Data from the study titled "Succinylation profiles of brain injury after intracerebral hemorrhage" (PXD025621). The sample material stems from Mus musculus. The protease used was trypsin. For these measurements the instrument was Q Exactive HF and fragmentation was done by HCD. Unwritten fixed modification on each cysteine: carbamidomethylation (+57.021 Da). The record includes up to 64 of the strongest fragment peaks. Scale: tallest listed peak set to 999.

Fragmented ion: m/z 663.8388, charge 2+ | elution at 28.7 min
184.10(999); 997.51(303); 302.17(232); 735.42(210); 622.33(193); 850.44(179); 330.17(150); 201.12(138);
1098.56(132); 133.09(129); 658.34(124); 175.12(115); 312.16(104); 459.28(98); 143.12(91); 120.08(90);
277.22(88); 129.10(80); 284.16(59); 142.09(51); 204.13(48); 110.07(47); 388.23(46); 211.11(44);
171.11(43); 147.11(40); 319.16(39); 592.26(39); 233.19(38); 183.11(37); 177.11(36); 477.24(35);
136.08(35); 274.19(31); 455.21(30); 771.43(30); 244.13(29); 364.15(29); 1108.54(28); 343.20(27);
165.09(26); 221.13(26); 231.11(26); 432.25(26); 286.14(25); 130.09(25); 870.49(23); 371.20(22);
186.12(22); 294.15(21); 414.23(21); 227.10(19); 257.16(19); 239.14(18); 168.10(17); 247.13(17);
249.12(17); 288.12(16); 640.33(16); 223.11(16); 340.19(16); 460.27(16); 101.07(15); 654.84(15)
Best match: K(succ)TFDLYANVR
Probability correct: 0.90
Other candidates: none
Formula: C60H91N15O19
Calculated mass: 1325.6616 Da
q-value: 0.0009
Protein match: Isocitrate dehydrogenase [NAD] subunit alpha, mitochondrial (Idh3a, Q9D6R2)
Location: 116-125
Protein's organism: Mus musculus
Order taken from the database: Y6-A7
Fragment annotation: 997.51 y8 | 302.17 a2 | 735.42 y6 | 622.33 y5 | 850.44 y7 | 330.17 b2 | 201.12 a1 | 1098.56 y9 | 175.12 y1 | 312.16 b2-18 | 120.08 F immonium | 388.23 y3 | 592.26 b4 | 477.24 b3 | 136.08 Y immonium | 274.19 y2 | 364.15 int(TFD) | 221.13 int(TF-28) | 231.11 int(TF-18) | 371.20 y3-17 | 257.16 y2-17 | 249.12 int(TF) | 654.84 p-18^2+